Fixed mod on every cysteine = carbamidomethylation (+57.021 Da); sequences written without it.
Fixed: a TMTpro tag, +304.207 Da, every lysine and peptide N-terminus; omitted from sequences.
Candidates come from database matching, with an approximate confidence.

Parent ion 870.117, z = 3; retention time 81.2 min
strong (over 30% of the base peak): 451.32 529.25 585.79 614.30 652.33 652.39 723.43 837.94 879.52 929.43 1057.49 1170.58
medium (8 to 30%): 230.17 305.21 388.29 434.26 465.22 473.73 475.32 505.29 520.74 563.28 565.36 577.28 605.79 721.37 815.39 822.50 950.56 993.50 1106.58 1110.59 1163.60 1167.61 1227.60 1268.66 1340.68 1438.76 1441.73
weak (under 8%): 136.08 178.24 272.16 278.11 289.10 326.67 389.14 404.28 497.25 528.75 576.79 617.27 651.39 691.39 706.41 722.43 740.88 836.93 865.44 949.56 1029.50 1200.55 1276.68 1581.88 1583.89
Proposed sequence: EAM(+15.99)YNQLGLTGCAGVASNK
Reliability: 99%
Modified residues: oxidation on M3
Molecular formula: C98[13C]14H184N26[15N]4O36S2
Backbone bonds with an ion: 18 of 18
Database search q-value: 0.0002
Source protein: DNA polymerase iota (POLI, Q9UNA4)
Neutral mass: 2607.329 Da
Residues whose order the peaks leave open: none
Matched peaks:
imm Y	136.08
internal GLT	272.16
internal YN	278.11
internal GCA	289.10
cleaved tag	305.21
b1	434.26
y1	451.32
b2	505.29
y2	565.36
b3	652.33
y3	652.39
y4-NH3	706.41
y4	723.43
b4	815.39
y5	822.50
b5-CH4SO	865.44
y6	879.52
b5	929.43
y7	950.56
b6-CH4SO	993.50
a6	1029.50
b6	1057.49
b7-CH4SO	1106.58
y8	1110.59
b8-CH4SO	1163.60
y9	1167.61
b7	1170.58
b8	1227.60
y10	1268.66
b9-CH4SO	1276.68
b9	1340.68
y12	1438.76
b10	1441.73

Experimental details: Source species: Homo sapiens. Sample conditions: strain: GSC456; material: glioblastoma stem cells; health: glioblastoma; fraction: 04. Protein digestion was performed with trypsin. Fragmentation by HCD; spectra measured on Orbitrap Fusion Lumos.